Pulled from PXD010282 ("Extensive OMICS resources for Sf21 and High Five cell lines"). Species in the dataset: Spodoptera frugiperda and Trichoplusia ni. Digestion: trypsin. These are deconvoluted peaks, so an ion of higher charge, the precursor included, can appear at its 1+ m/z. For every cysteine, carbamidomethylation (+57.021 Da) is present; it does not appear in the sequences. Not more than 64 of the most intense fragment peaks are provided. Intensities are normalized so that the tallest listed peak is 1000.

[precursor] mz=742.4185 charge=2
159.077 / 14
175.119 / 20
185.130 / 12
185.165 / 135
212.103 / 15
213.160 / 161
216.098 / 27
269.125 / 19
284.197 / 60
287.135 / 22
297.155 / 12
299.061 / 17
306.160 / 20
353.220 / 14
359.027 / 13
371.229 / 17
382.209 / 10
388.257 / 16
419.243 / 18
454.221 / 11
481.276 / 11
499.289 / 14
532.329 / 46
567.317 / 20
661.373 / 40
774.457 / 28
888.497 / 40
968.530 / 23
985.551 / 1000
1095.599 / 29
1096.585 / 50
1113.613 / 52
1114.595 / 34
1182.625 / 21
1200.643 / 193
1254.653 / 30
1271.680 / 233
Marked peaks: y1 = 175.119; y2 = 306.160; y3 = 419.243; y4 = 532.329; y5 = 661.373; y6 = 774.457; y7 = 888.497; y8 = 985.551; y9 = 1113.613; y10 = 1200.643; y11 = 1271.680; b2 = 213.160; b3 = 284.197; b4 = 371.229; b5 = 499.289; y8-NH3 = 968.530; y9-H2O = 1095.599; y9-NH3 = 1096.585; y10-H2O = 1182.625; y11-NH3 = 1254.653; b4-H2O = 353.220; b5-H2O = 481.276; a2 = 185.165; internal-AS = 159.077; internal-LA = 185.130; internal-PN = 212.103; internal-SQ = 216.098; internal-ASQ-H2O = 269.125; internal-ASQ = 287.135; internal-PNLEL = 567.317
What it could be:
#1 VLASQPNLELIMR 99%
Modifications: none | Chemical formula: C65H114N18O19S | Precursor mass error: -0.3 ppm | Bond coverage: 11 of 12 | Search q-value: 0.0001 | Order not shown by the fragments: V1-L2